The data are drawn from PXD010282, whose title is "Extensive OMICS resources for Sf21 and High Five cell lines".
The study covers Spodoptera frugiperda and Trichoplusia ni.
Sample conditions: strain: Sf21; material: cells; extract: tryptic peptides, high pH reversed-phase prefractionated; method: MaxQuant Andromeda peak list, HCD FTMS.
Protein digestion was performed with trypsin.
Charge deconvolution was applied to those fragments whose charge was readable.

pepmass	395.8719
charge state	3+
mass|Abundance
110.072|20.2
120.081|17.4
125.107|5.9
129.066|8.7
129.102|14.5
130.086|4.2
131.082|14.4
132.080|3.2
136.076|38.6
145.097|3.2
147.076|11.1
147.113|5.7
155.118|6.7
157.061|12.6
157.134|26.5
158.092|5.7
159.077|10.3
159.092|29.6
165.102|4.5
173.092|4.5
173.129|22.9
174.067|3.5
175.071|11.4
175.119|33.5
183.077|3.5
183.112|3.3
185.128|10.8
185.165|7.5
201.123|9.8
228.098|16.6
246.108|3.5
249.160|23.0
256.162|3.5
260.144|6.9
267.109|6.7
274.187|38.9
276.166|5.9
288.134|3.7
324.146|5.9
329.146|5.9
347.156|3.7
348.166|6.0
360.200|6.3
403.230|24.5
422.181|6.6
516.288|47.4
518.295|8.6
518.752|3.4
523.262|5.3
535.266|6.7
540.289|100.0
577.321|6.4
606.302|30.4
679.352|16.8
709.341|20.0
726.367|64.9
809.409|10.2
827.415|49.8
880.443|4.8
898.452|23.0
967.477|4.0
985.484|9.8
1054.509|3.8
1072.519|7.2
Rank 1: LSSATWHEVR [high]
Mods: none; Molecular formula: C52H80N16O16; Precursor error: +0.0 ppm; Explained intensity: 63%; Backbone bonds with an ion: 9 of 9; Protein: E3 ubiquitin-protein ligase listerin (LOC126912747, A0A9R0EBW1); Location: 847-856; Taxon: Spodoptera frugiperda; Measured neutral mass: 1184.594 Da
Labelled peaks: 540.29 y4+; 726.37 y5+; 827.42 y6+; 274.19 y2+; 175.12 y1+; 159.09 imm(W); 403.23 y3+; 898.45 y7+; 173.13 a2+; 110.07 imm(H); 709.34 y5-NH3+; 228.10 int(SSA-H2O); 131.08 int(SA-CO); 157.06 int(SS-H2O); 175.07 int(SS); 147.08 int(SS-CO); 159.08 int(SA); 809.41 y6-H2O+; 985.48 y8+; 201.12 b2+; 1072.52 y9+; 267.11 int(HE); 324.15 int(WH); 158.09 y1-NH3+; 523.26 y4-NH3+; 880.44 y7-H2O+; 173.09 int(AT); 967.48 y8-H2O+; 1054.51 y9-H2O+; 347.16 int(SSAT); 288.13 int(TW); 246.11 int(SSA); 183.11 b2-H2O+; 145.10 int(AT-CO)